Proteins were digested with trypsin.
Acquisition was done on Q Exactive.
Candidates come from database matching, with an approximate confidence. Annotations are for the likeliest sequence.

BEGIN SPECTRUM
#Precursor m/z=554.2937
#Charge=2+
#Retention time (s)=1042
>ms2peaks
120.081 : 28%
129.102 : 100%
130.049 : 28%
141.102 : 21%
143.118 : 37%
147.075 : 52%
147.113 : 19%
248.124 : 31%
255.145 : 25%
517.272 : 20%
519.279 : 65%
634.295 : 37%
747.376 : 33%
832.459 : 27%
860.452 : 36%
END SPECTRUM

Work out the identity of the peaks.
{"120.081": "imm(F)", "130.049": "y1-NH3", "147.075": "y1", "248.124": "y2", "634.295": "b5", "747.376": "b6", "860.452": "b7"}

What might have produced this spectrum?
- FTNRDIITQ (high, 99%)

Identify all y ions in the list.
y1 and y2.

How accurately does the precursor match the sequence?
Taking 554.2933 as the calculated m/z, the error equals +0.7 ppm.

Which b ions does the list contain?
b5, b6 and b7.

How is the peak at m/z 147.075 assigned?
At m/z 147.075 the ion is y1, which denotes the last residue (Q), charge 1+.